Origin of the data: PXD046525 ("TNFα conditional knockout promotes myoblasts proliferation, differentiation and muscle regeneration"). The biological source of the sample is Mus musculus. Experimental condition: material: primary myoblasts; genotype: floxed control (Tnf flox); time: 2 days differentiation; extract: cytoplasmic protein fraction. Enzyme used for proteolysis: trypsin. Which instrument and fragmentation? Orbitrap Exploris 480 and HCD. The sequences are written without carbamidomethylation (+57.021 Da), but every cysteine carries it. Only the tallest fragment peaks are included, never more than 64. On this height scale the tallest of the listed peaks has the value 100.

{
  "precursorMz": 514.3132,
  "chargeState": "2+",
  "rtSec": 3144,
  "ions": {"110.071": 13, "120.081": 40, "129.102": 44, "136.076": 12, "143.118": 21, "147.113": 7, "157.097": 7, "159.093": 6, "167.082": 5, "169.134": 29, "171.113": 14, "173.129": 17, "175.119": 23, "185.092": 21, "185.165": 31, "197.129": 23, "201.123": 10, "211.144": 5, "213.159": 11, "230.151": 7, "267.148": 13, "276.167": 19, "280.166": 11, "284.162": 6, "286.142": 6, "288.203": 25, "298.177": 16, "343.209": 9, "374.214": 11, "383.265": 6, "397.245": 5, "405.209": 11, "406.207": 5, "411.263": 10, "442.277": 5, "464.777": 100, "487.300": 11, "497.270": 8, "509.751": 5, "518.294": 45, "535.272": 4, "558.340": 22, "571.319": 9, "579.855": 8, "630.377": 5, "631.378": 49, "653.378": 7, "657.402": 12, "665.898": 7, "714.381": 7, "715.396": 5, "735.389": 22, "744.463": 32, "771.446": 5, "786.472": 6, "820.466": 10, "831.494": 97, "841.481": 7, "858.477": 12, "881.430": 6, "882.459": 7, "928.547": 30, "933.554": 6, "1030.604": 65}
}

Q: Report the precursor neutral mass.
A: Applying (m/z − 1.00728) × 2 yields 1026.612 Da.

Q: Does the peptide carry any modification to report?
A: No modification to report.

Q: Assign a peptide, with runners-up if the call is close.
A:
1. VPSLILETR (confidence 99%)

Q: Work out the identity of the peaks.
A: y8(2+) (464.78) | y7 (831.49) | y5 (631.38) | y4 (518.29) | y6 (744.46) | y8 (928.55) | a2 (169.13) | b2 (197.13) | y1 (175.12) | internal PS (185.09) | y2 (276.17) | internal SL-CO (173.13) | internal PSL (298.18) | internal PSL-H2O (280.17) | y3 (405.21) | internal PSLI (411.26) | internal SL (201.12) | internal PS-CO (157.10) | b3 (284.16) | internal PS-H2O (167.08) | b4 (397.25)

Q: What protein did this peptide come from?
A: Acetoacetyl-CoA synthetase (Aacs, Q9D2R0), residues 616 to 624.

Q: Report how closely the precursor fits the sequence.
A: m/z (calc) = 514.3109; error = +4.4 ppm.

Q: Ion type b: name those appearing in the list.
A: b2, b3 and b4.